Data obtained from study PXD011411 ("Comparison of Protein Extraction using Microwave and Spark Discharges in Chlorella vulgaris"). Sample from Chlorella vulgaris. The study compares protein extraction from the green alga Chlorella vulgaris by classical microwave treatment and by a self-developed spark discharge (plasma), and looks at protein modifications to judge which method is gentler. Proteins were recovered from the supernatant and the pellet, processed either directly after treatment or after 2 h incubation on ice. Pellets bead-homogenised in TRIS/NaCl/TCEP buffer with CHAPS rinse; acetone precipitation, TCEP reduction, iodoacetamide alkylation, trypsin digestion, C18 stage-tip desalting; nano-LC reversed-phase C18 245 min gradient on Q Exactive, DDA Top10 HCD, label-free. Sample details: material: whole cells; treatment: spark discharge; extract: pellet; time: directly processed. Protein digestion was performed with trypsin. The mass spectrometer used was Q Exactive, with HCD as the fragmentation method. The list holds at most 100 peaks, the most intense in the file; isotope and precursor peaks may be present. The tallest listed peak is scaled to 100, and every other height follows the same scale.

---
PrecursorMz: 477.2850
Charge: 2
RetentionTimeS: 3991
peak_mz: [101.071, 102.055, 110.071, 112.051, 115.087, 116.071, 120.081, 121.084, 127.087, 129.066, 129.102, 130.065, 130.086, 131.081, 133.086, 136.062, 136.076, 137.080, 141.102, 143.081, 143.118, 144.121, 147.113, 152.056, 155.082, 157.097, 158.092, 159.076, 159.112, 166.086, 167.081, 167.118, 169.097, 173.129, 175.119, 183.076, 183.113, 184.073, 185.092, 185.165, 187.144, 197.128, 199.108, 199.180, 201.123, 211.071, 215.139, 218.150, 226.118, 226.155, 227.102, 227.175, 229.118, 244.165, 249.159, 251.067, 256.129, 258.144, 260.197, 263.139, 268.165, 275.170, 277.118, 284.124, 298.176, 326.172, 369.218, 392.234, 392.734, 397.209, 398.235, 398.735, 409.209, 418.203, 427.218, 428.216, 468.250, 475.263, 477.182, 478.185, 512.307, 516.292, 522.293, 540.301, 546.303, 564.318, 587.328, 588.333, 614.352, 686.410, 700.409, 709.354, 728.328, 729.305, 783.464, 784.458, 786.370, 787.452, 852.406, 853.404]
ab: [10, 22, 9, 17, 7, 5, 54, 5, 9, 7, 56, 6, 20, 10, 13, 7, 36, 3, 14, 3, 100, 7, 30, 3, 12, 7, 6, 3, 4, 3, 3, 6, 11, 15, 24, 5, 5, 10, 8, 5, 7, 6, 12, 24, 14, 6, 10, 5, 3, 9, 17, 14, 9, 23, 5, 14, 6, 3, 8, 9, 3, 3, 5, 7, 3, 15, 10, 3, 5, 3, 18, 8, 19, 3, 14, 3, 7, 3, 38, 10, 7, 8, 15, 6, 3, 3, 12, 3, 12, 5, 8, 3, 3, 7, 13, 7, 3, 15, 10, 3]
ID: (cam)-IPEVTIPK
Match confidence: low
Assignments:
| m/z | ion |
|---|---|
| 102.055 | imm. E |
| 129.102 | y1-H2O |
| 130.086 | y1-NH3 |
| 143.118 | a1 |
| 144.121 | a1+i |
| 147.113 | y1 |
| 226.155 | y2-H2O |
| 244.165 | y2 |
| 268.165 | b2 |
| 326.172 | int. PEV |
| 369.218 | a3 |
| 392.234 | y7(2+) |
| 397.209 | b3 |
| 427.218 | int. PEVT |
| 540.301 | int. PEVTI |
| 686.410 | y6 |
| 783.464 | y7 |